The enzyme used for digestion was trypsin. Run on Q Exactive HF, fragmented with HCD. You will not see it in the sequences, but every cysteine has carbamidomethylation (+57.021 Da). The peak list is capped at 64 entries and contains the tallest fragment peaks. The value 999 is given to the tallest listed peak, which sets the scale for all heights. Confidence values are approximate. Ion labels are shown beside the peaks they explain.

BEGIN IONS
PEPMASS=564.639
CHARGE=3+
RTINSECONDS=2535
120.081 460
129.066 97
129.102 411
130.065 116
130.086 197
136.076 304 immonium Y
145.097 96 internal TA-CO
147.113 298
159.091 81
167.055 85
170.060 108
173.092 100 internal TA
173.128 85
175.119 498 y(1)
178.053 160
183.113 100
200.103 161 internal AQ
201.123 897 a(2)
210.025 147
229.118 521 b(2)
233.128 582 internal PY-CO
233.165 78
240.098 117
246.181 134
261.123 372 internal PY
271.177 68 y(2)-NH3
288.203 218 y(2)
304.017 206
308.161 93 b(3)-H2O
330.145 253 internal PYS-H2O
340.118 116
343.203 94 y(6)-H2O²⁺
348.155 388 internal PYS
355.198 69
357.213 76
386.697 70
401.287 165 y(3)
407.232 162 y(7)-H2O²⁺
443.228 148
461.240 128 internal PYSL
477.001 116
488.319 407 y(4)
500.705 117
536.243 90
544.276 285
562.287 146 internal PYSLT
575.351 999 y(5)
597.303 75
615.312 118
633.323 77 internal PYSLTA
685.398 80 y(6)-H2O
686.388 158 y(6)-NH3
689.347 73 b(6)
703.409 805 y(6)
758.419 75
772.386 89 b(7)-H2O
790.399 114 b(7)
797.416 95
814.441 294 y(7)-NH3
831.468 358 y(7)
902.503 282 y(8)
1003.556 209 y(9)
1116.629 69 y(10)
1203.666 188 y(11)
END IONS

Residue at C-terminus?
Arginine [R].

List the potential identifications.
VEPYSLTAQQSSLIR 99%

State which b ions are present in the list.
b2, b6 and b7.

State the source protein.
E3 ubiquitin-protein ligase UHRF1 (UHRF1, Q96T88), residues 671 to 685.

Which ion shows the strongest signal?
m/z 575.351 represents y(5), namely the last 5 residues (SSLIR), charge 1+.